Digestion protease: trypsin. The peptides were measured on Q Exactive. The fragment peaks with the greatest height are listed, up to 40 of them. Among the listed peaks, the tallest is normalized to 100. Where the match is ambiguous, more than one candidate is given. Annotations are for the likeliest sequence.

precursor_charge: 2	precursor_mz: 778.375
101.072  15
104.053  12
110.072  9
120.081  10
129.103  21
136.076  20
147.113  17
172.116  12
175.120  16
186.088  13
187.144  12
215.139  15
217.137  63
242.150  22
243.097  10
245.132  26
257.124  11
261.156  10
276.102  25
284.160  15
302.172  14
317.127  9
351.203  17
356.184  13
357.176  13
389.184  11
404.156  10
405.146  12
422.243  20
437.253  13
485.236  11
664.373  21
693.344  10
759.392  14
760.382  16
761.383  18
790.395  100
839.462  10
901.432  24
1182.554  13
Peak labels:
147.113 → y1 +K
693.344 → y7
790.395 → y8 +P
245.132 → b2 +ML
129.103 → y1-H2O
901.432 → y9-NH3
217.137 → a2
357.176 → PGTT internal
389.184 → YQP internal
101.072 → immonium Q
104.053 → immonium M
136.076 → immonium Y
Likeliest peptide: MLETYQPGTTTGEK
Assignment confidence: 90%
Modifications: none
Formula: C66H106N16O25S
Explained intensity: 46%
Bonds covered: 4 of 13
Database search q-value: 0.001
Precursor neutral mass: 1554.735 Da
Specificity: one end was not made by the enzyme